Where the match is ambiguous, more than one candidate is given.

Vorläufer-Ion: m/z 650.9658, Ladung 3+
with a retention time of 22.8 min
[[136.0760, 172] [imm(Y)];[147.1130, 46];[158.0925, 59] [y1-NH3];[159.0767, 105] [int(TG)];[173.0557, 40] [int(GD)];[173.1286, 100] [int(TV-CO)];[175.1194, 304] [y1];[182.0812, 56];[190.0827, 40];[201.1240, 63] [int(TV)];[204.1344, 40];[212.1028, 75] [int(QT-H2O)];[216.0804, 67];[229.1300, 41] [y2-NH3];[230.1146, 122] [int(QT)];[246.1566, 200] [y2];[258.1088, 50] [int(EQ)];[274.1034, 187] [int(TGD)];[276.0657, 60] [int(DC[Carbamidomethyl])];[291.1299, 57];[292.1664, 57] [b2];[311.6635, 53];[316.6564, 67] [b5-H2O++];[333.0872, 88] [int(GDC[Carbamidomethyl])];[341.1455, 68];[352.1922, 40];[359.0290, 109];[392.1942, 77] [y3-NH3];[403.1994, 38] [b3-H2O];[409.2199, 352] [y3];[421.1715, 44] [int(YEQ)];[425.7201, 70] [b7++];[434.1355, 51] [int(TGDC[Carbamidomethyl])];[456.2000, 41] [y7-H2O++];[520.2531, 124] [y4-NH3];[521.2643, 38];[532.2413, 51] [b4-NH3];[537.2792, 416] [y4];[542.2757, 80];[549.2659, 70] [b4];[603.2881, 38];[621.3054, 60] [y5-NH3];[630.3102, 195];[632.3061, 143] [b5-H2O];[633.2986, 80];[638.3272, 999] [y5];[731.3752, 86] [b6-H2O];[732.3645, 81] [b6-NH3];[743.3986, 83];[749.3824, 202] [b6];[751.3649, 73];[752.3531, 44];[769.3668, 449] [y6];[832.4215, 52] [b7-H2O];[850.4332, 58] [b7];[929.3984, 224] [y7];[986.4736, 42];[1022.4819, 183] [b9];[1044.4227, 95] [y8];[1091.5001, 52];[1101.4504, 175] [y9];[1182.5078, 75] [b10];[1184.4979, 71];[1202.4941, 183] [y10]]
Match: KYEQTVTGDC[Carbamidomethyl]MTQYAR
P(correct): 99%
Formula: C81H127N23O29S2
Calculated monoisotopic mass: 1949.8611 Da
Mass error: +7.4 ppm
Bonds covered: 12 of 15
Precursor neutral mass: 1949.876 Da

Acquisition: enzyme=trypsin. Acquisition was done on Q Exactive HF.